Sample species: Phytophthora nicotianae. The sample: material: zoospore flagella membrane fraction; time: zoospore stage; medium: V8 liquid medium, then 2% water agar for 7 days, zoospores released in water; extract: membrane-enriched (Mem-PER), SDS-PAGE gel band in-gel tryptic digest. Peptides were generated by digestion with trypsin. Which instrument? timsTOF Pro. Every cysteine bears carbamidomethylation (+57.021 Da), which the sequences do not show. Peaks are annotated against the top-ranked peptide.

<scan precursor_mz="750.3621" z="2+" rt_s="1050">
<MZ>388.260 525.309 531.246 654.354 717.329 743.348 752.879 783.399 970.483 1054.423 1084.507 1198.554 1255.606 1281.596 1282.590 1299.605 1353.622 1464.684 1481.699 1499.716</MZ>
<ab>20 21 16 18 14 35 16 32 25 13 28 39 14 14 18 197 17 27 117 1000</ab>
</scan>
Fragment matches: 388.260: y4 | 525.309: y5 | 531.246: b5 | 654.354: y6 | 717.329: b6 | 783.399: y7 | 1084.507: y9 | 1198.554: y10 | 1281.596: y11-H2O | 1282.590: y11-NH3 | 1299.605: y11 | 1353.622: b12 | 1499.716: parent
Plausible peptides: {"SLTNDWEEHAAVK": "almost certain"}
Modifications: none; Bond coverage: 9 of 12; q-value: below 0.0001; Residues the ladder does not order: S1-L2, A10-V12